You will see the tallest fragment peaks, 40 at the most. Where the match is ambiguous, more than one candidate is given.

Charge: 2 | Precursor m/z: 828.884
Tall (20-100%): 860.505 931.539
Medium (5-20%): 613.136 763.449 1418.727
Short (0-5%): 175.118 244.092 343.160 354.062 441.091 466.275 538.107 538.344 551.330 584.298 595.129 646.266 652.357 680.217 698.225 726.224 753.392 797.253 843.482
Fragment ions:
mz,ion
175.118,y1
538.344,y4
763.449,y6
860.505,y7
931.539,y8
466.275,y8^2
551.330,y10^2
652.357,y12^2
1418.727,y13
753.392,y14^2
354.062,b3
441.091,b4
613.136,b6
726.224,b7
797.253,b8
843.482,y7-17
538.107,b5-18
595.129,b6-18
698.225,a7
Peptide: C(+47.98)SDSDGLAPPQHLIR [0.90]
Chemical formula: C67H109N21O26S
Intensity explained: 95%
Backbone bonds with an ion: 11 of 14
Source protein: Cellular tumor antigen p53 (TP53, P04637)
Protein's organism: Homo sapiens
Stretches of unproven order: P10-Q11, H12-I14

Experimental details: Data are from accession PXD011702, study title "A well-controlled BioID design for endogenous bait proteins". Source species: Homo sapiens. HCT116 cells, doxorubicin 1 µM and biotin 50 µM for 24 h, RIPA lysis, streptavidin bead enrichment of biotinylated proteins, on-bead trypsin digestion, label-free LC-MS/MS on Q Exactive (HCD). Sample details: strain: HCT116; material: cells; treatment: doxorubicin and biotin; dose: doxorubicin 1 µM; biotin 50 µM; time: 24 h; medium: McCoy's 5A with dialyzed FBS; extract: streptavidin enrichment of biotinylated proteins. Digestion was done with trypsin. Source instrument: Q Exactive. Fragment peaks have been charge-reduced to 1+ wherever their charge could be determined.